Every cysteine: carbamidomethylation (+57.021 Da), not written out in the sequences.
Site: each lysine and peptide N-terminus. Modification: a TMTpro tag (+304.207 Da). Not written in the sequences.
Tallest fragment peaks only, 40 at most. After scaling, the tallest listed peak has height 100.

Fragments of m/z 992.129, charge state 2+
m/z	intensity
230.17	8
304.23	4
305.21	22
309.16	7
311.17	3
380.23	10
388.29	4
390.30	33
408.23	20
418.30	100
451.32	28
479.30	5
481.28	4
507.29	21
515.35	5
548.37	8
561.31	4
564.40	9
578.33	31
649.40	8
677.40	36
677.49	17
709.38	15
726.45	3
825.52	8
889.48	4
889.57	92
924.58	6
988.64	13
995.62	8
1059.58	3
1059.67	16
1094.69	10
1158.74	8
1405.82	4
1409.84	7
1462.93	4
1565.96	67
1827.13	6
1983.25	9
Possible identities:
  LPPNVVAVPDLLK, probability 0.99
Backbone bonds with an ion: 10 of 12; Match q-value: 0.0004; From protein: Glycerol-3-phosphate dehydrogenase [NAD(+)] (GPD1, A0A9F5N245); Residues: 122-134; Taxon: Python bivittatus; Measured neutral mass: 1982.243 Da; Stretches of unproven order: P3-N4, P9-D10
Fragment ions:
451.32 y1
564.40 y2
677.49 y3
889.57 y5
988.64 y6
1059.67 y7
1158.74 y8
1565.96 y12
418.30 b1
515.35 b2
726.45 b4
825.52 b5
924.58 b6
995.62 b7
1094.69 b8
390.30 a1
1983.25 p
309.16 internal PPN
311.17 internal PNV
408.23 internal PPNV
481.28 internal PNVVA
507.29 internal PPNVV
578.33 internal PPNVVA
305.21 whole tag

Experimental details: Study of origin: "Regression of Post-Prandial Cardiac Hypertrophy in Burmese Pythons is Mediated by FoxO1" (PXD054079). Sample: Python bivittatus. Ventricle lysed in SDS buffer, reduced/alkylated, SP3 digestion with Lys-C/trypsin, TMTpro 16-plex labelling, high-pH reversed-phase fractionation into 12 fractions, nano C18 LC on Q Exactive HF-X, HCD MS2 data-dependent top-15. Sample details: material: heart ventricle tissue; mixed: pooled feeding timepoints (TMT multiplex). Digestion was done with trypsin. The data come from Q Exactive HF-X. Peaks come from MaxQuant's processed lists, in which most multiply charged fragments are given as 1+.